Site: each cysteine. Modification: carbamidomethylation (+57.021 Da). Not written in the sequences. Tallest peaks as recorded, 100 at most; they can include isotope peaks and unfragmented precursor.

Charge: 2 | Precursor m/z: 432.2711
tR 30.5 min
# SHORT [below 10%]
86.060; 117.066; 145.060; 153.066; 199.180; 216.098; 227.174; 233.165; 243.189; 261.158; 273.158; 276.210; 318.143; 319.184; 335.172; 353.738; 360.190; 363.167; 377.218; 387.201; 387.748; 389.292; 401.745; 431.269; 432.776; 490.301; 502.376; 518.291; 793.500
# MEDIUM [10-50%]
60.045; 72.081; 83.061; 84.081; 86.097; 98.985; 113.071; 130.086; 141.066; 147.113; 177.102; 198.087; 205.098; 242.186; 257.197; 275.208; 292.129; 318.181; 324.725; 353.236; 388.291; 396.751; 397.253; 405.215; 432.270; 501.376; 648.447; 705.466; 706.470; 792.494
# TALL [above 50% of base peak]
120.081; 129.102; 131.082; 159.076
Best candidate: ASGFLLKK
Posterior probability: 99%
Next best: none found
Cleavages seen: 7 of 7 | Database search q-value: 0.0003 | From protein: Phosphoglycerate kinase (DPMN_103136, A0A9D4H9A4) | Order not fixed by the main ion series: none
Peak labels: 60.045 is immonium S | 84.081 is immonium K-NH3 | 86.097 is immonium L/I | 117.066 is internal SG-CO | 120.081 is immonium F | 129.102 is y1-H2O | 130.086 is y1-NH3 | 131.082 is a2 | 141.066 is b2-H2O | 145.060 is internal SG | 147.113 is y1 | 159.076 is b2 | 177.102 is internal GF-CO | 198.087 is b3-H2O | 199.180 is internal LL-CO | 205.098 is internal GF | 216.098 is b3 | 227.174 is internal LL | 233.165 is internal FL-CO | 242.186 is internal LK | 243.189 is internal LK+i | 257.197 is y2-H2O | 261.158 is internal FL | 275.208 is y2 | 276.210 is y2+i | 292.129 is internal SGF | 318.181 is internal GFL | 319.184 is internal GFL+i | 324.725 is y5^2 | 335.172 is a4 | 353.236 is y6^2 | 353.738 is y6^2+i | 363.167 is b4 | 387.748 is y7-H2O^2 | 388.291 is y3 | 389.292 is y3+i | 396.751 is y7^2 | 397.253 is y7^2+i | 405.215 is internal SGFL | 432.270 is precursor^2 | 501.376 is y4 | 502.376 is y4+i | 648.447 is y5 | 705.466 is y6 | 706.470 is y6+i | 792.494 is y7 | 793.500 is y7+i

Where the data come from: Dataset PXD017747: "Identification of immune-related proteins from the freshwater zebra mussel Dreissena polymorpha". Organism of origin: Dreissena polymorpha. The enzyme used for digestion was trypsin. Recorded on Q Exactive HF.